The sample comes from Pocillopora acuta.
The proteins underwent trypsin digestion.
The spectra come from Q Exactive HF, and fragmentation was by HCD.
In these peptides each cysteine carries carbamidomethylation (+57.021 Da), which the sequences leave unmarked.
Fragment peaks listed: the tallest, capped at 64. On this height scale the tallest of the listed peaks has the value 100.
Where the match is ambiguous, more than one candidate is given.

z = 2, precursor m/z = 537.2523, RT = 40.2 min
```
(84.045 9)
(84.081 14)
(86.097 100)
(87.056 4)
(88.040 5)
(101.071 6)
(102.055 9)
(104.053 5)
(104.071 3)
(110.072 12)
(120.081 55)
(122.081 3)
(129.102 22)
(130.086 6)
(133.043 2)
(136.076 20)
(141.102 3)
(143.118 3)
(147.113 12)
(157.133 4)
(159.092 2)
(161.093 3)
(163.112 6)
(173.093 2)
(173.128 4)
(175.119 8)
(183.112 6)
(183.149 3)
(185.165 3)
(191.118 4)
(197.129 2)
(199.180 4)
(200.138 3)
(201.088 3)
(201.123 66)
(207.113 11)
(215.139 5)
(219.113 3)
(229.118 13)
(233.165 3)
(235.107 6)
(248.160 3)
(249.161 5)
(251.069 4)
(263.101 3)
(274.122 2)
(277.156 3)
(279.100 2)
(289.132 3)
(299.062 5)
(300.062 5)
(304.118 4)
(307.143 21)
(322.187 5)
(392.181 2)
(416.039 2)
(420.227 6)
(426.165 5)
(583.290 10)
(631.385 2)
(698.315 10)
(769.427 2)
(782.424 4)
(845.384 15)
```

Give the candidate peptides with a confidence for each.
1) DLFDYLCK	99%

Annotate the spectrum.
{"imm K-NH3": 84.081, "imm L/I": 86.097, "a1": 88.040, "imm F": 120.081, "y1-H2O": 129.102, "y1-NH3": 130.086, "imm C(cam)": 133.043, "imm Y": 136.076, "y1": 147.113, "a2": 201.123, "b2": 229.118, "int(FD-CO)": 235.107, "int(YL-CO)": 249.161, "int(FD)": 263.101, "int(LC)": 274.122, "int(YL)": 277.156, "y2-H2O": 289.132, "y2": 307.143, "int(DYL)": 392.181, "y3": 420.227, "int(FDY)": 426.165, "y4": 583.290, "y5": 698.315, "y6": 845.384}

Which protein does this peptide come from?
DUF3456 domain-containing protein (pdam_00014154, A0A3M6TN10, Pocillopora damicornis), residues 161 to 168; number of other genes with the same peptide: 1.